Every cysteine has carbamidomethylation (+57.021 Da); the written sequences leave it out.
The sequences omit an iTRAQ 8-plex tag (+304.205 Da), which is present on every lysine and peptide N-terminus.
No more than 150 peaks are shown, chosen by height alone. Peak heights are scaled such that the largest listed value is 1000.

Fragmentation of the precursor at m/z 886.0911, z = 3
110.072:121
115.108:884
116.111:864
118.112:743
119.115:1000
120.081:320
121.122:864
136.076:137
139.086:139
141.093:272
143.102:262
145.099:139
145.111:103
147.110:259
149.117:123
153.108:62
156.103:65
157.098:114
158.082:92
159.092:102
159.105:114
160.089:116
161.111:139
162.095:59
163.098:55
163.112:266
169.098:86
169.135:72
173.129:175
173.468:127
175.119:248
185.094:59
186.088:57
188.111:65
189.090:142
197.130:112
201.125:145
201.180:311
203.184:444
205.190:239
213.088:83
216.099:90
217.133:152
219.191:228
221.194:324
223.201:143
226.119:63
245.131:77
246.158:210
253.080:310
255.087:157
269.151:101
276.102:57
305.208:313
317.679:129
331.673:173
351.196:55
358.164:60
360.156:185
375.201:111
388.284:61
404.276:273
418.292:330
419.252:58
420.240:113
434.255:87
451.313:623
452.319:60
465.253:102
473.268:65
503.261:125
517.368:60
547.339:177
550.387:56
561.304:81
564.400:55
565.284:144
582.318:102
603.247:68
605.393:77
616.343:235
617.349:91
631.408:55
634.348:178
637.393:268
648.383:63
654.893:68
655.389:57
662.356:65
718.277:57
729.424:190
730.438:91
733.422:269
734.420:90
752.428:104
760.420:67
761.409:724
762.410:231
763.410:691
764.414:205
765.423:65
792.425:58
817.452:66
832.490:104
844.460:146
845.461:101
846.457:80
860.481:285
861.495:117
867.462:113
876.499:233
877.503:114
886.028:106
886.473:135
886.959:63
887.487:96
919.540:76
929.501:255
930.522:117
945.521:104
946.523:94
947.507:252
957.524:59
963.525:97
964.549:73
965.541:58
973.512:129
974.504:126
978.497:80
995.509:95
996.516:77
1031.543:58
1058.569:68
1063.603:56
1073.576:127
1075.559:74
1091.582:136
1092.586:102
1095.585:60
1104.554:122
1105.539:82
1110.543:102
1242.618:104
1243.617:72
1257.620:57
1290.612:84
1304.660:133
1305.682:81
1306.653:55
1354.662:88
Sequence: LETDISQM[Oxidation]QGEMEDILQEAR
Confidence in the match: fairly confident, 95%
Modified residues: oxidation on M8 | Molecular formula: C102[13C]7H182N29[15N]O42S2 | Calculated monoisotopic mass: 2655.2675 Da | Precursor error: -6.0 ppm | Matched intensity: 36% | Bond coverage: 17 of 19 | Measured neutral mass: 2655.251 Da
Marked peaks:
115.108,tag reporter
116.111,tag reporter
118.112,tag reporter
119.115,tag reporter
121.122,tag reporter
175.119,y1
246.158,y2
358.164,int EDI
375.201,y3
418.292,b1
503.261,y4
547.339,b2
616.343,y5
617.349,y5 M+1
648.383,b3
729.424,y6
763.410,b4
764.414,b4 M+1
765.423,b4 M+2
844.460,y7
845.461,y7 M+1
846.457,y7 M+2
876.499,b5
877.503,b5 M+1
945.521,b6-18
946.523,b6-18 M+1
963.525,b6
973.512,y8
1063.603,a7
1073.576,b7-18
1091.582,b7
1092.586,b7 M+1
1104.554,y9
1290.612,y11

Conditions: Species of origin: Sus scrofa domesticus. Experimental condition: run type: fraction series; strain: Duroc x Landrace x Large White crossbred; material: longissimus dorsi skeletal muscle; multiplexed diets: control (1.31% lysine), lysine deficiency (0.83% lysine), lysine rescue, pooled reference; fraction: 10. Cleavage enzyme: trypsin. Acquisition: HCD on Orbitrap Fusion.